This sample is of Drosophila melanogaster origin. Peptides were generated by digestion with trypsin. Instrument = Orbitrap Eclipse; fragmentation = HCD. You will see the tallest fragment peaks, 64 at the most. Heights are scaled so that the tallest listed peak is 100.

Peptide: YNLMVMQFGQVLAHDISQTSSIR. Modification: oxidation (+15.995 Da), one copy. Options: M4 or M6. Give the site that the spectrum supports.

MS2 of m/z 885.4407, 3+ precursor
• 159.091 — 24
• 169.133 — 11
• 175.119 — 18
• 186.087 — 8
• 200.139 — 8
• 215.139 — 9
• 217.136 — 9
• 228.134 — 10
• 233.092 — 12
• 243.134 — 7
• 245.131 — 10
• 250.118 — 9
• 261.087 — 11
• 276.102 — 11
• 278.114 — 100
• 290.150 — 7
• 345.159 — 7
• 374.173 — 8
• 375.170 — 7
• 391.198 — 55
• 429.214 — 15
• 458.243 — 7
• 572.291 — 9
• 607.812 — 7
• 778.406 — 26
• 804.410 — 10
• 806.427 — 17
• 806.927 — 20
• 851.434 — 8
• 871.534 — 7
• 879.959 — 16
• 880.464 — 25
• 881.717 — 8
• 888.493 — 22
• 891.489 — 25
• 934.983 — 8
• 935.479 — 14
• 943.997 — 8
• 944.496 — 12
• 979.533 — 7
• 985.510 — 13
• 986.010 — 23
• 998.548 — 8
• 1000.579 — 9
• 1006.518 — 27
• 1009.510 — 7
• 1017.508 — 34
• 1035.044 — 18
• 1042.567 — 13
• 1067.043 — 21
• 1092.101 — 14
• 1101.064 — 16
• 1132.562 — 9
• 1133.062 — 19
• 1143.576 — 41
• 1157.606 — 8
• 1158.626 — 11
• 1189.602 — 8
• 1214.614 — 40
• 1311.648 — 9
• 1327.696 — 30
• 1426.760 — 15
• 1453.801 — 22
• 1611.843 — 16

When tested against y18^2 at 1017.508 and y19^2 at 1067.043, the placement at M6 holds and the placement at M4 does not. M6 carries the modification: YNLMVM(+15.99)QFGQVLAHDISQTSSIR.

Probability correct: 98%
Assignments:
b2: 278.114
b3: 391.198
y10: 1143.576
y11: 1214.614
y18^2: 1017.508
y12: 1327.696
y9: 1006.518
y7: 778.406
y8: 891.489
y16^2 M+1: 880.464
y18-CH4SO^2 M+1: 986.010
y19^2: 1067.043
y15^2 M+1: 806.927
y20^2 M+1: 1133.062
y19-CH4SO^2: 1035.044
y1: 175.119
y15^2: 806.427
y15: 1611.843
y16^2: 879.959
y13: 1426.760
y17-NH3^2: 935.479
y18-CH4SO^2: 985.510
y17^2 M+1: 944.496
int(M(+15.99)Q): 276.102
b2-NH3: 261.087
int(NL): 228.134
int(LM): 245.131
int(LM-CO): 217.136
y10^2: 572.291
a2: 250.118
y20^2: 1132.562
b3-NH3: 374.173
int(NL-CO): 200.139
int(GQ): 186.087
y17-H2O^2: 934.983
y17^2: 943.997
int(NLMV): 458.243
int(VM(+15.99)Q): 375.170
y11^2: 607.812